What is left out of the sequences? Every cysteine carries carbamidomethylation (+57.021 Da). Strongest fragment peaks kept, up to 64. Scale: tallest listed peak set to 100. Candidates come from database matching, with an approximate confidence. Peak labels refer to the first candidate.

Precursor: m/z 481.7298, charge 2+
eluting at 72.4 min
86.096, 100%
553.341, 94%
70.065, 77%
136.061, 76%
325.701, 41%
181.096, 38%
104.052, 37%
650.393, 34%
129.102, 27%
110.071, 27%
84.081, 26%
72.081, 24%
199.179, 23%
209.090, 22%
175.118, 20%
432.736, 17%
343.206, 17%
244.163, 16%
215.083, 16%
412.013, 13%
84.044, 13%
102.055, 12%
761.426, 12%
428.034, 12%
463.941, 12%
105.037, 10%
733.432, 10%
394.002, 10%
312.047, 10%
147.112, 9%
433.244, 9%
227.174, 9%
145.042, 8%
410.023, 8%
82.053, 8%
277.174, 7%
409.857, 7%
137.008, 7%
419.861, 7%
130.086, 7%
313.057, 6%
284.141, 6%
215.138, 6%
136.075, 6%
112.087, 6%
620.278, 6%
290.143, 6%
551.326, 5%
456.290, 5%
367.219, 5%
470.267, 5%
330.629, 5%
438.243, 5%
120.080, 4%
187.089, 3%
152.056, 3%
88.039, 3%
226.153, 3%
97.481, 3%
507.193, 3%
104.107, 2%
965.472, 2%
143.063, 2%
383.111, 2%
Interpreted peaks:
m/z 70.07: imm P
m/z 86.10: imm L/I
m/z 104.05: imm M
m/z 112.09: imm R-NH3
m/z 175.12: y1
m/z 215.08: b2-H3PO4
m/z 277.17: y5²⁺
m/z 313.06: b2
m/z 325.70: y6²⁺
m/z 343.21: y3
m/z 367.22: y7-H3PO4²⁺
m/z 432.74: precursor-H3PO4²⁺
m/z 456.29: y4
m/z 553.34: y5
m/z 650.39: y6
m/z 733.43: y7-H3PO4
Best match: MT[Phospho]PPLPAR - high, 99%
Modifications: phosphorylation on T2; Elemental formula: C39H68N11O13PS; Mass error: -0.6 ppm; Observed mass: 961.445 Da

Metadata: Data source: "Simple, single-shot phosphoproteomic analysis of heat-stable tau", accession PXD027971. The study's record names Macaca mulatta and Rattus norvegicus. Digest: trypsin. Source instrument: Q Exactive.